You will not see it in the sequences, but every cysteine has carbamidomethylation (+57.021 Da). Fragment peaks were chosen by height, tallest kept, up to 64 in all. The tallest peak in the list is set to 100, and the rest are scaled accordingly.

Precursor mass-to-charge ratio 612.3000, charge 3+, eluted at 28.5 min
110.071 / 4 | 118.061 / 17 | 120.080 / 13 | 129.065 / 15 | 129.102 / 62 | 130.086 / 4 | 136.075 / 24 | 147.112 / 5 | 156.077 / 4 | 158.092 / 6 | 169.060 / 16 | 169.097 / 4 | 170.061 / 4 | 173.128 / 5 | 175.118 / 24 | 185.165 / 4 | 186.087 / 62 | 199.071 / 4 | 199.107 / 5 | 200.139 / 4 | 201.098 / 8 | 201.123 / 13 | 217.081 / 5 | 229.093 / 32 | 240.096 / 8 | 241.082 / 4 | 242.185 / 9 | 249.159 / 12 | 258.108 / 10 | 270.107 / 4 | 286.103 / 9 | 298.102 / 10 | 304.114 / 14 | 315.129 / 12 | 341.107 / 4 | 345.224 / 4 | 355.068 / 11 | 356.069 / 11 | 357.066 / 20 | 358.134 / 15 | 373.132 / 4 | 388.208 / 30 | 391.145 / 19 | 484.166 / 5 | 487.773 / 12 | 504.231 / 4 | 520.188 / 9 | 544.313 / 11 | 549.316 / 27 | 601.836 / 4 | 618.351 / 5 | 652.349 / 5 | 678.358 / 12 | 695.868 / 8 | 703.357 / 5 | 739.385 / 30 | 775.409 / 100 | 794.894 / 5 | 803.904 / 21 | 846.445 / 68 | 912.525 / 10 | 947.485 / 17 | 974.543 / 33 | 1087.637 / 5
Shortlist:
  (carb)-GQESSTDIKAPEGFAVR - 99%
Monoisotopic mass: 1833.8857 Da
Matched intensity: 59%
Bonds covered: 13 of 16
Protein match: Complement C1r subcomponent-like protein (C1RL, Q9NZP8)
Position in protein: 64-80
Order not fixed by the main ion series: G1-Q2, G13-F14, A15-V16
Assigned peaks:
y1	175.118
y3	345.224
y5	549.316
y6	678.358
y7	775.409
y7++	388.208
y8	846.445
y9	974.543
y9++	487.773
y10	1087.637
y10++	544.313
y11++	601.836
y12++	652.349
y13++	695.868
y14++	739.385
y15++	803.904
b2	229.093
b3	358.134
y1-NH3	158.092
y15-H2O++	794.894
b3-NH3	341.107
a2	201.098
internal AP	169.097
internal ES-H2O	199.071
internal KA	200.139
internal ES	217.081
internal QE-H2O	240.096
internal IK	242.185
internal QE	258.108
internal ESS-H2O	286.103
internal ESS	304.114
internal SSTD	391.145
imm F	120.080

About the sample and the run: The sample derives from Homo sapiens. Conditions of this sample: material: urine; clinical group: healthy; extract: protein fraction (ultrafiltration retentate, digested); fraction: fraction 3-5; method: LC-MS/MS, Q Exactive. Fragmented using HCD.